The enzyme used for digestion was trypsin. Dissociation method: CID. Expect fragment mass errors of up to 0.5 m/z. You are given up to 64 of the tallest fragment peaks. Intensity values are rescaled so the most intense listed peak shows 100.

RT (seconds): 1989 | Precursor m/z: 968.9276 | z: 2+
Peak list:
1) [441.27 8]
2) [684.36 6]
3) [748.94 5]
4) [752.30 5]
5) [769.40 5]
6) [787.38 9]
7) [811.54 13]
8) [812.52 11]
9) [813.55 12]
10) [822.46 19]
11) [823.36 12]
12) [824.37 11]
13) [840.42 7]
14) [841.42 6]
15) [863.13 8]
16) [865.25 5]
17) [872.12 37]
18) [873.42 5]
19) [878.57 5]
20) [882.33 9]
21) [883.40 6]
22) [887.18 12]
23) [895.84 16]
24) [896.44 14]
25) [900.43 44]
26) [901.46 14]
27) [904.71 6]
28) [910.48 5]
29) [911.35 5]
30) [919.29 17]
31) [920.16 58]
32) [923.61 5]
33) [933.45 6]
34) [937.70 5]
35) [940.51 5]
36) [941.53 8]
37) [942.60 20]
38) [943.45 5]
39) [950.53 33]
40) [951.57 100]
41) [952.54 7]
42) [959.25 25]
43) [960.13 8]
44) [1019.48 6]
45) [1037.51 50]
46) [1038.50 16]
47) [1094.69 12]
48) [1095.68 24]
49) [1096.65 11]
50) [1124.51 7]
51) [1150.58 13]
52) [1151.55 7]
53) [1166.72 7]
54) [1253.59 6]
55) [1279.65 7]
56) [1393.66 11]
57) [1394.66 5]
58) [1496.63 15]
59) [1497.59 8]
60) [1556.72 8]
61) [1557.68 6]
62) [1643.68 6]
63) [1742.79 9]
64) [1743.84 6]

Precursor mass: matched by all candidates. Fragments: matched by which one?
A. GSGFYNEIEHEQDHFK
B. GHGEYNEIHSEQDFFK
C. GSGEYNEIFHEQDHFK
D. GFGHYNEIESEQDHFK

B, sequence GHGEYNEIHSEQDFFK. b and y ions matched to peaks: 5 for A, 20 for B, 5 for C and 6 for D.

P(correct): 0.99
Marked peaks: y3+ 441.27, y5+ 684.36, y6+ 813.55, y8+ 1037.51, y9+ 1150.58, y10+ 1279.65, y11+ 1393.66, y12+ 1556.72, y14+ 1742.79, y14++ 872.12, y15++ 940.51, b7+ 787.38, b10+ 1124.51, b11+ 1253.59, b13+ 1496.63, b13++ 748.94, b14+ 1643.68, b14++ 822.46, b15++ 895.84, b7-H2O+ 769.40, b8-H2O+ 882.33, y7+ or b8+ 900.43, y8+ 13C 1038.50, y9+ 13C 1151.55, y11+ 13C 1394.66, b13+ 13C 1497.59, y12+ 13C 1557.68, y14+ 13C 1743.84